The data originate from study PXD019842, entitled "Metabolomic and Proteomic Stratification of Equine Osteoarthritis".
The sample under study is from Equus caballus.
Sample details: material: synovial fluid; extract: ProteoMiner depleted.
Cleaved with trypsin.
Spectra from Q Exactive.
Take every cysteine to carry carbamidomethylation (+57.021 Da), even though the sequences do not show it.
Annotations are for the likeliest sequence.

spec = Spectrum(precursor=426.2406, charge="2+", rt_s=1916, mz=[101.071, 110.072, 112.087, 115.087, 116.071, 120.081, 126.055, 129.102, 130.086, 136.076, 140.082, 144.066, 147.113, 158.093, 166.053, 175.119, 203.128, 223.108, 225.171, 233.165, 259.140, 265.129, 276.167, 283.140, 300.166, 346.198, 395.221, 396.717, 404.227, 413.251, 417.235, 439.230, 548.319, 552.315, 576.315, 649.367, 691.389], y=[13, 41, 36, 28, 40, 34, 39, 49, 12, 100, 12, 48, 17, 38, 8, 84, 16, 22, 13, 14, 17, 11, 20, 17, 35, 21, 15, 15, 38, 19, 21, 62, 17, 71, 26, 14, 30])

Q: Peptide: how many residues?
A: The peptide has 7 residues.

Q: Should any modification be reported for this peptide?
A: No, none to report.

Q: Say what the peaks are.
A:
m/z 112.087: imm(R-NH3)
m/z 136.076: imm(Y)
m/z 158.093: y1-NH3
m/z 175.119: y1
m/z 259.140: y2-NH3
m/z 276.167: y2
m/z 283.140: b3-NH3
m/z 300.166: b3
m/z 413.251: b4
m/z 417.235: precursor-H2O 2+
m/z 439.230: y3
m/z 548.319: a5
m/z 552.315: y4
m/z 576.315: b5

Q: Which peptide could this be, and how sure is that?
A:
* KNGLYTR | 95%